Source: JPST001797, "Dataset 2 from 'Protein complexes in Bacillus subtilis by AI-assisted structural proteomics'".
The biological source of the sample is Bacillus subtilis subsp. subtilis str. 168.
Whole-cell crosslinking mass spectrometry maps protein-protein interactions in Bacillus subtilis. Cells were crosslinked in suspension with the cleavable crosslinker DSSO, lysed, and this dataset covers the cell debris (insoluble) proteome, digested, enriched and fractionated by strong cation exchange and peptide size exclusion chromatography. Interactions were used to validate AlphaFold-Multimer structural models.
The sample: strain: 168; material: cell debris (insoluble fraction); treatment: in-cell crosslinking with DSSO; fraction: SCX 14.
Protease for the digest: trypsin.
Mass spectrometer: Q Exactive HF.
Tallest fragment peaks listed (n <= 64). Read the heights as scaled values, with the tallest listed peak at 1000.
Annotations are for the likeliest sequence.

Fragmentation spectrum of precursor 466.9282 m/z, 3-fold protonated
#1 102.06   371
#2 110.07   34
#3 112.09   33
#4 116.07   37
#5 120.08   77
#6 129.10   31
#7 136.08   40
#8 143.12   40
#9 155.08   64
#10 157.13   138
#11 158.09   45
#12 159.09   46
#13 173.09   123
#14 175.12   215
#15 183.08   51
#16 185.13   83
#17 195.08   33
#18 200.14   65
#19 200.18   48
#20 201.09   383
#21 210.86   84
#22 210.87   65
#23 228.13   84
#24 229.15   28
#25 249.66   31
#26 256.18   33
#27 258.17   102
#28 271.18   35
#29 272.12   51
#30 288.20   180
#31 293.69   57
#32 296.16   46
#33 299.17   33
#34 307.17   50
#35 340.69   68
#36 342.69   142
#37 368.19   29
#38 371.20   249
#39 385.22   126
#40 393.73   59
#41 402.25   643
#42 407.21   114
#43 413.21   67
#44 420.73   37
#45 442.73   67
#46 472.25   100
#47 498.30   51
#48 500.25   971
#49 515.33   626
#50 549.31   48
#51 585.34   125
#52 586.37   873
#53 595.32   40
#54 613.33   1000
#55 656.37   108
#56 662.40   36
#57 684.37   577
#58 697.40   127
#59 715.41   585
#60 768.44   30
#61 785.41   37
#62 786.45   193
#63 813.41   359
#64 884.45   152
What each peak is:
  102.06 imm(E)
  112.09 imm(R-17)
  120.08 b2-17^2
  157.13 internal LA-28
  158.09 y1-17
  173.09 internal AE-28
  175.12 y1
  183.08 internal AE-18
  185.13 internal LA
  200.14 internal LN-28
  201.09 internal AE
  228.13 internal LN
  249.66 y4-17^2
  256.18 b2
  258.17 y4^2
  271.18 y2-17
  272.12 internal AEA
  288.20 y2
  293.69 y5^2
  299.17 internal ALN
  307.17 b5^2
  342.69 b6^2
  371.20 b3
  385.22 y3-17
  393.73 y7^2
  402.25 y3
  407.21 b7^2
  442.73 b8^2
  472.25 a4
  498.30 y4-17
  500.25 b4
  515.33 y4
  585.34 a5
  586.37 y5
  595.32 b5-18
  613.33 b5
  656.37 a6
  684.37 b6
  697.40 y6-18
  715.41 y6
  768.44 y7-18
  785.41 a7
  786.45 y7
  813.41 b7
  884.45 b8
Rank 1: RVDELAEALNLR
Confidence: very high, 99%
Mass error: +0.1 ppm
Share of listed intensity explained: 92%
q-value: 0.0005